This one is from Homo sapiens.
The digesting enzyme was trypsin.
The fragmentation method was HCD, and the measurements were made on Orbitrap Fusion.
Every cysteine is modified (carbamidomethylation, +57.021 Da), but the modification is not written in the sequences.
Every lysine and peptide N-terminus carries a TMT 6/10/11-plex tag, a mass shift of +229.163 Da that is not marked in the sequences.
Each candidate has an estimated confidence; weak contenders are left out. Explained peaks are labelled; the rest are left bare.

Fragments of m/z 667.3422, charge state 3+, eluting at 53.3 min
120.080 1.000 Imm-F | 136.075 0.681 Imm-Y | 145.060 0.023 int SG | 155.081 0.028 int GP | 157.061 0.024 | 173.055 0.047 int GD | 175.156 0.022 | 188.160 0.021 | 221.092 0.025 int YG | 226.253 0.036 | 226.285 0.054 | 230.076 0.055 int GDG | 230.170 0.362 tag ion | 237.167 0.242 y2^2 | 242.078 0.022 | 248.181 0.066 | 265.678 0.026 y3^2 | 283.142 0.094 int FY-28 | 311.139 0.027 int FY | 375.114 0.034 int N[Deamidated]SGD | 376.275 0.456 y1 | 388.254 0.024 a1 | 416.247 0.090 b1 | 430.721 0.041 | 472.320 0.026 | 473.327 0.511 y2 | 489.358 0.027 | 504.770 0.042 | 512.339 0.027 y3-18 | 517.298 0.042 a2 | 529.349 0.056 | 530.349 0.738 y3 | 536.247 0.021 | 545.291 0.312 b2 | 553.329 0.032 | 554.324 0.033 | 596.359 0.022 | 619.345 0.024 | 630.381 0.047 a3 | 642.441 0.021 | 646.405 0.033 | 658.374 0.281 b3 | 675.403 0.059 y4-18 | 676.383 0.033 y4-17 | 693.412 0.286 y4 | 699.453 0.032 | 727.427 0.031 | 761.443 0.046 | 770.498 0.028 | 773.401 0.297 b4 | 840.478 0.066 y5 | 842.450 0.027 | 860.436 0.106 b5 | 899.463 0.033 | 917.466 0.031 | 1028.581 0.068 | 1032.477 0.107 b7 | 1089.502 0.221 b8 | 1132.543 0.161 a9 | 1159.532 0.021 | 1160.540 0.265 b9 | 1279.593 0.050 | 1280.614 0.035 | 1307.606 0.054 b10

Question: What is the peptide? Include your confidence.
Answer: {"WELN[Deamidated]SGDGAFYGPK": "99%"}

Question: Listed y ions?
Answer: y1, y2, y3, y4 and y5.

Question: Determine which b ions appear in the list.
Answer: b1, b2, b3, b4, b5, b7, b8, b9 and b10.

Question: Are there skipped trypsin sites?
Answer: The peptide contains none.

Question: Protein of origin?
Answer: Threonine--tRNA ligase 1, cytoplasmic (TARS1, P26639), residues 530 to 543.